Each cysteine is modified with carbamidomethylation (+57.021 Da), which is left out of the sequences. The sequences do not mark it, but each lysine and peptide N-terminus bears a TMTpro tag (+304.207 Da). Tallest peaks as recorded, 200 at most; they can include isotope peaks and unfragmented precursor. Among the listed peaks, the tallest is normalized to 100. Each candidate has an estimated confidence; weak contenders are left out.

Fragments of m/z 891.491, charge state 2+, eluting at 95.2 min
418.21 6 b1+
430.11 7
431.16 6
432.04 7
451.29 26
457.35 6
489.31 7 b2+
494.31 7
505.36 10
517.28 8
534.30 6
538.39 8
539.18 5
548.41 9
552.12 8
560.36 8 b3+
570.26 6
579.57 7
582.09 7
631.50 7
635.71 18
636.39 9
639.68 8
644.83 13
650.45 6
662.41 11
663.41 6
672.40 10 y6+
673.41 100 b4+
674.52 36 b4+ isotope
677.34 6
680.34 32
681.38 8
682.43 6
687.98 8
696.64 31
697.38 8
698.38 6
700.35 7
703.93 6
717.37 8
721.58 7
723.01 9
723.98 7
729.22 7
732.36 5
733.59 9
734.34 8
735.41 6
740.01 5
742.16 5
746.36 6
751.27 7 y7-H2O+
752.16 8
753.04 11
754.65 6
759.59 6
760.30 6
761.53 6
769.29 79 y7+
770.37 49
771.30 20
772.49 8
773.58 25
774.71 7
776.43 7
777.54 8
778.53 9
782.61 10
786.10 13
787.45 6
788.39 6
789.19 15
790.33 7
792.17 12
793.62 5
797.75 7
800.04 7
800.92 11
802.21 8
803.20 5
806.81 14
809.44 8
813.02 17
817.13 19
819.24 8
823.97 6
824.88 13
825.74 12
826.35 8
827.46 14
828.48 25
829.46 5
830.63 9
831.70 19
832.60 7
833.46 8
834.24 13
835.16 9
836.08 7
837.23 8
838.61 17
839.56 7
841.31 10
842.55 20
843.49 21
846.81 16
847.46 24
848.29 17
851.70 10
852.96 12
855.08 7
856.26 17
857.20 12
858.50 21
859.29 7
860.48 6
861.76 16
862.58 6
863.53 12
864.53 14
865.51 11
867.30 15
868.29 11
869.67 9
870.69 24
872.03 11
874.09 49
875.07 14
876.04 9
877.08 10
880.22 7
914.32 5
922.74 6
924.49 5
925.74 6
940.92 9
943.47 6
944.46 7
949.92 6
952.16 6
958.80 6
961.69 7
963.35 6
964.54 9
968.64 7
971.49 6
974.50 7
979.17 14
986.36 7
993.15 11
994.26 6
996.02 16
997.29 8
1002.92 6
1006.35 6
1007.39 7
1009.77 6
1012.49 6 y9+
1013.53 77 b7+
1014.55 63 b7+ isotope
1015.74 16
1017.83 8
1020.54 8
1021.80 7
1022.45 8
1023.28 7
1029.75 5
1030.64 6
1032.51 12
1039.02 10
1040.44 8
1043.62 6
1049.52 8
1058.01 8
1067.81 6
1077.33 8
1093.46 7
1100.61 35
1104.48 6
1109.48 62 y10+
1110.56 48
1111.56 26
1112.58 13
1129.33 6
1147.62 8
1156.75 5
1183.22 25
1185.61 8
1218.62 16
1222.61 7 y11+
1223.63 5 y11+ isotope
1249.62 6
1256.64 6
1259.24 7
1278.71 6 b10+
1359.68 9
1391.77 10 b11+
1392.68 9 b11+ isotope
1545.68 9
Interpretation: LAALPENPPAIDWA
Posterior probability: 0.75
Other candidates: none
Neutral mass: 1780.967 Da

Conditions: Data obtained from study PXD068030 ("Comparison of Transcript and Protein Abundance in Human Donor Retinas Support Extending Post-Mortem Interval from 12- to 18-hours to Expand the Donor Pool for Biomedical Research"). Sample source (organism): Homo sapiens. Recorded for this sample: material: retina (macular punch inferior to fovea); mixed in multiplex: post-mortem interval 12 h and 18 h, 7 donors; fraction: high pH fraction 25% acetonitrile. Peptides were generated by digestion with trypsin. Instrument: Orbitrap Eclipse (fragmentation by CID). The fragment scans are low resolution (about ±0.5 m/z).